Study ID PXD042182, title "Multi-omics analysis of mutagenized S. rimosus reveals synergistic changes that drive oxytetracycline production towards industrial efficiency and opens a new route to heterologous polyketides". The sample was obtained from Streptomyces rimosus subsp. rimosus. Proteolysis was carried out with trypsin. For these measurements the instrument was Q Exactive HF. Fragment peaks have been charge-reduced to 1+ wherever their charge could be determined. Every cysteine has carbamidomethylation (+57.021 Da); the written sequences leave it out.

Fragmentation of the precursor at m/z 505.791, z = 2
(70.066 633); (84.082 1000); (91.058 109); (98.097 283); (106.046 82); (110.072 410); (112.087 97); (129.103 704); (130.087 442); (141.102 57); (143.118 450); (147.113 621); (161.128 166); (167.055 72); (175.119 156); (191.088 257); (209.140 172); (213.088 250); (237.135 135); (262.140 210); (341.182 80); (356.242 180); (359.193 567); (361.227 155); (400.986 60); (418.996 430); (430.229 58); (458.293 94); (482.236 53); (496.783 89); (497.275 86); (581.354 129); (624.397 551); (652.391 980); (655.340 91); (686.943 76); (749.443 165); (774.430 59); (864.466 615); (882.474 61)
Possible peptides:
* AKRPAGAPDK, 0.99
Modified residues: none
Elemental formula: C43H75N15O13
Share of listed intensity explained: 69%
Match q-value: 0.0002
Protein: Fatty acid oxidation complex subunit alpha (fadJ2, A0ABY3YXY3)
Location: 322-331
Observed mass: 1009.567 Da
Order taken from the database: A1-R3, P4-G6
Annotation:
mz,ion
84.082,imm. K-NH3
652.391,b7
129.103,y1-H2O
70.066,imm. P
147.113,y1
864.466,b9
359.193,y3
624.397,a7
130.087,y1-NH3
213.088,int(PD)
262.140,y2
356.242,b3
749.443,b8
581.354,b6
112.087,imm. R-NH3
655.340,y7
496.783,prec-H2O 2+
497.275,prec-NH3 2+
341.182,y3-H2O
430.229,y4